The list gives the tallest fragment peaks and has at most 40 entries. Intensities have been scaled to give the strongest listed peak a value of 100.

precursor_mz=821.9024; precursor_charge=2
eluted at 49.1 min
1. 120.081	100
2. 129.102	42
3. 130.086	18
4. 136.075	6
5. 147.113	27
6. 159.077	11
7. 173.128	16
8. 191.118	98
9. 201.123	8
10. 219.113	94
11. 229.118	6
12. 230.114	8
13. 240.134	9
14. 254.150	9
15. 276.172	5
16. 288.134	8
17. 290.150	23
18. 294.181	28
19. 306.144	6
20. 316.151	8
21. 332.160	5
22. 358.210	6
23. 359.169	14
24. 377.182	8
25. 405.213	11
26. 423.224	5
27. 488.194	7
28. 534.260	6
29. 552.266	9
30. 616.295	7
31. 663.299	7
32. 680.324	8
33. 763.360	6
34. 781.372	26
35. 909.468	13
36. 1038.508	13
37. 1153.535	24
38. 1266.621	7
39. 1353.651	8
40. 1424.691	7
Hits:
1. AFASLDEKTQEEFK	99%
Chemical formula: C73H111N17O26
Monoisotopic mass: 1641.7886 Da
Precursor mass error: +1.0 ppm
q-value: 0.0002
Taxon: Treponema denticola
Precursor neutral mass: 1641.790 Da
Fragment ions:
1. 120.081	100 "immonium F"
2. 129.102	42 "y1-H2O"
3. 130.086	18 "y1-NH3"
4. 136.075	6 "none"
5. 147.113	27 "y1"
6. 159.077	11 "int. AS"
7. 173.128	16 "int. SL-CO"
8. 191.118	98 "a2"
9. 201.123	8 "int. SL"
10. 219.113	94 "b2"
11. 229.118	6 "int. LD"
12. 230.114	8 "int. TQ"
13. 240.134	9 "none"
14. 254.150	9 "none"
15. 276.172	5 "y2-H2O"
16. 288.134	8 "int. FAS-H2O"
17. 290.150	23 "b3"
18. 294.181	28 "y2"
19. 306.144	6 "int. FAS"
20. 316.151	8 "int. SLD"
21. 332.160	5 "none"
22. 358.210	6 "int. KTQ"
23. 359.169	14 "b4-H2O"
24. 377.182	8 "b4"
25. 405.213	11 "y3-H2O"
26. 423.224	5 "y3"
27. 488.194	7 "none"
28. 534.260	6 "y4-H2O"
29. 552.266	9 "y4"
30. 616.295	7 "none"
31. 663.299	7 "y5-NH3"
32. 680.324	8 "y5"
33. 763.360	6 "y6-H2O"
34. 781.372	26 "y6"
35. 909.468	13 "y7"
36. 1038.508	13 "y8"
37. 1153.535	24 "y9"
38. 1266.621	7 "y10"
39. 1353.651	8 "y11"
40. 1424.691	7 "y12"

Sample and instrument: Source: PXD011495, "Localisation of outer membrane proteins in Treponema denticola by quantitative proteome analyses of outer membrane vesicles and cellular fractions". The sample originates from Treponema denticola ATCC 35405. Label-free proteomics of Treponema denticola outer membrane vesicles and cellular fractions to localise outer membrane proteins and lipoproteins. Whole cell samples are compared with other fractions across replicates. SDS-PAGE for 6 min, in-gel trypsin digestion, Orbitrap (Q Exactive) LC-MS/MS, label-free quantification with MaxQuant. The sample: strain: ATCC 35405. The protein sample was treated with trypsin for digestion. The instrument used was Q Exactive.